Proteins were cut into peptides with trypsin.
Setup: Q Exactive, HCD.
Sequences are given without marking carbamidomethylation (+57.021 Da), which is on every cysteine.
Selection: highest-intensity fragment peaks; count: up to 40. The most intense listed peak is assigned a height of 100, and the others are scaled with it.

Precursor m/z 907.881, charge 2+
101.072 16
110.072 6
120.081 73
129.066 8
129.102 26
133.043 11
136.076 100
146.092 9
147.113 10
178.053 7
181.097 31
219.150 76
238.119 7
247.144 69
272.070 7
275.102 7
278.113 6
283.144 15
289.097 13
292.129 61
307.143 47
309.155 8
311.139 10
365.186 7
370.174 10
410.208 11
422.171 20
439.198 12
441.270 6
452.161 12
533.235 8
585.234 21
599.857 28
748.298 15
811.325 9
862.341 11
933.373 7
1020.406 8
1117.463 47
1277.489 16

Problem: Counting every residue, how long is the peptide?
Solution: 14 amino acid residues.

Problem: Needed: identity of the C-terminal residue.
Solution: Lysine, symbol K.

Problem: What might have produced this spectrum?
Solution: VFYQCPSANYYDCK (high)

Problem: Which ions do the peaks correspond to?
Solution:
136.076	Imm-Y
219.150	a2
120.081	Imm-F
247.144	b2
292.129	internal YQ
1117.463	y9
307.143	y2
129.102	y1-H2O
585.234	y4
422.171	y3
1277.489	y10
101.072	Imm-Q
283.144	internal FY-CO
748.298	y5
289.097	internal QC
452.161	internal YQC
439.198	internal FYQ
410.208	b3
133.043	Imm-C(cam)
862.341	y6
147.113	y1
311.139	internal FY
370.174	internal PSAN
533.235	internal PSANY
1020.406	y8
933.373	y7
278.113	internal NY

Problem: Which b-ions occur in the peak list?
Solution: b2 and b3.

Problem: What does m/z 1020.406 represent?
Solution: m/z 1020.406 is due to y8, that is, the last 8 residues (SANYYDCK), charge 1+.

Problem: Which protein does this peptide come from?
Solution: Proteasome subunit alpha type-1 (BOX15_Mlig001384g1, A0A267FV37), residues 145 to 158 (shared; other genes: 2).